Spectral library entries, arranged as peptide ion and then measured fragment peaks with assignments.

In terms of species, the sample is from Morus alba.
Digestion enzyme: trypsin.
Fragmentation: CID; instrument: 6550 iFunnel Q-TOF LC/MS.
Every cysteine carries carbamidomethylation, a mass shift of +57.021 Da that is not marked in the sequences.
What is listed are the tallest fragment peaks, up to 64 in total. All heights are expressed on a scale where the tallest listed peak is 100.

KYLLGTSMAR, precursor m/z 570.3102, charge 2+
(52.296,36.22)
(84.079,33.42)
(86.097,69.05) "Imm-L/I"
(88.037,19.30)
(136.074,32.65) "Imm-Y"
(151.084,21.43)
(158.091,32.51) "y1-17"
(175.121,27.50) "y1"
(176.104,19.30)
(186.085,100.00)
(195.015,76.30)
(197.169,15.64)
(203.955,23.32)
(212.062,23.28)
(213.156,16.10)
(221.078,20.43)
(222.075,20.66)
(247.145,20.98)
(248.928,17.49)
(250.965,27.39)
(258.953,15.40)
(265.933,20.16)
(266.943,52.33)
(281.162,16.33)
(282.913,20.17)
(313.657,20.80)
(314.182,17.12)
(369.149,49.01)
(371.002,26.32)
(396.220,47.28)
(400.927,19.98)
(402.952,24.65)
(410.940,20.54)
(417.928,16.48)
(418.939,16.92)
(424.743,53.43) "y8^2"
(430.243,33.93)
(464.224,15.88) "y4"
(493.886,18.40)
(498.346,28.92)
(498.372,22.30)
(516.347,23.42)
(547.095,17.28)
(553.378,36.02)
(556.239,24.13)
(557.922,38.07)
(560.770,28.94)
(561.284,22.24)
(561.812,30.80) "p-17^2"
(623.301,15.87)
(630.262,27.37)
(642.250,42.78)
(657.954,15.21)
(693.340,17.70)
(710.333,23.23)
(711.348,30.72)
(735.381,30.50) "y7"
(755.316,33.60)
(841.386,15.88)
(848.466,56.70) "y8"
(936.483,17.11)
(953.475,23.54)
(1011.519,18.38) "y9"
(1034.484,23.94)
Confidence: 90%